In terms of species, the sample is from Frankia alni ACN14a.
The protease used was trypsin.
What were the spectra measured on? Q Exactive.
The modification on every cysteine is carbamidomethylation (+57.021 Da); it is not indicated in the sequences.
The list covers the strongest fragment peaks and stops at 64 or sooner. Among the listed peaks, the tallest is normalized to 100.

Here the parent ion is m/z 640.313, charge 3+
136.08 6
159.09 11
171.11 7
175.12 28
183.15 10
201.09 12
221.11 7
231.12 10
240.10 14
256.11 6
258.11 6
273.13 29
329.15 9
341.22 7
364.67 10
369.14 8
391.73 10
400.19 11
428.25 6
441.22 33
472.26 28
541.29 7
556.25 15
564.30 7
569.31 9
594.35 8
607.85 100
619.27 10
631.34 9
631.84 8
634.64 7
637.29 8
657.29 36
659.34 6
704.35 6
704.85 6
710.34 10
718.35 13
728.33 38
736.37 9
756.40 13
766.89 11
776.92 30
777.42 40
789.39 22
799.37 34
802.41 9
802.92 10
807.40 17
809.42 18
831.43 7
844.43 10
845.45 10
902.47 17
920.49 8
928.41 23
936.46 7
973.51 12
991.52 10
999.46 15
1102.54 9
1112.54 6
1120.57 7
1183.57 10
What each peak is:
171.11	int(VA)
175.12	y1
201.09	int(AE)
221.11	y3^2+
240.10	b2-18
258.11	b2
329.15	y5^2+
364.67	y6^2+
369.14	b3-18
400.19	y7^2+
441.22	y3
556.25	y4
634.64	parent-17^3+
637.29	b5
657.29	y5
710.34	y13^2+
718.35	b6-18
728.33	y6
736.37	b6
766.89	y14^2+
789.39	b7-18
799.37	y7
807.40	b7
902.47	b8-18
920.49	b8
928.41	y8
973.51	b9-18
991.52	b9
999.46	y9
1102.54	b10-18
1112.54	y10
1120.57	b10
1183.57	y11
Proposed peptide: EQELHVALAEAATDHER - firm, 99%
PTMs: none
Elemental formula: C80H127N25O30
Calculated mass: 1917.9181 Da
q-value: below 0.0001
Organism: Frankia alni
Measured neutral mass: 1917.917 Da